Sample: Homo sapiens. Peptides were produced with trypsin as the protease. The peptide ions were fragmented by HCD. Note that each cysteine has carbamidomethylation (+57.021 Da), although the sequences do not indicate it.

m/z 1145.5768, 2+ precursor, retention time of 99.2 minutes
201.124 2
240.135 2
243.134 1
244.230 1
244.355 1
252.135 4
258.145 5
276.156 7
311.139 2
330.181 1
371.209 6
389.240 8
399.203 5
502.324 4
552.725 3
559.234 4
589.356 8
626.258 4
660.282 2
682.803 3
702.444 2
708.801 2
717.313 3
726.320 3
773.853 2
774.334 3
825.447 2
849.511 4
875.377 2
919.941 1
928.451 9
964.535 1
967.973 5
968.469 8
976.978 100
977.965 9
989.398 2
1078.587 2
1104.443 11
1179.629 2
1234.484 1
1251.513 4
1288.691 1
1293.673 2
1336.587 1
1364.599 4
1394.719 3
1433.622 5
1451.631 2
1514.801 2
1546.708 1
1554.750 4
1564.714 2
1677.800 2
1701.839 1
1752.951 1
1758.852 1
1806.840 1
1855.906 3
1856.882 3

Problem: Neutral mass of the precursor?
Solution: First m/z − 1.00728, then × 2: 2289.139 Da.

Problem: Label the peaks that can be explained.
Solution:
| m/z | ion |
|---|---|
| 276.156 | y2 +EK |
| 389.240 | y3 +L |
| 502.324 | y4 +L |
| 589.356 | y5 +S |
| 702.444 | y6 +L |
| 849.511 | y7 +F |
| 964.535 | y8 +D |
| 1078.587 | y9 +N |
| 1179.629 | y10 +T |
| 1293.673 | y11 +N |
| 1394.719 | y12 +T |
| 1554.750 | y13 +C |
| 1758.852 | y15 +GF |
| 1855.906 | y16 +P |
| 928.451 | y16^2 |
| 976.978 | y17^2 +P |
| 258.145 | y2-H2O |
| 919.941 | y16-NH3^2 |
| 967.973 | y17-H2O^2 |
| 968.469 | y17-NH3^2 |
| 201.124 | LS internal |
| 243.134 | LE internal |
| 252.135 | PPG internal |
| 399.203 | PPGF internal |
| 559.234 | PPGFC internal |
| 660.282 | PPGFCT internal |

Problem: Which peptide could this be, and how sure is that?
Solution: {"[Gln->pyro-Glu]-QIIPPGFCTNTNDFLSLLEK": "almost certain"}

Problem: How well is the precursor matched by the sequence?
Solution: Expected m/z 1145.5748; deviation +1.7 ppm.

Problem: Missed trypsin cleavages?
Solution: None were missed.

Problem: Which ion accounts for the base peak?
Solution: m/z 976.978 is labelled y17^2, which refers to the last 17 residues (PPGFCTNTNDFLSLLEK), charge 2+.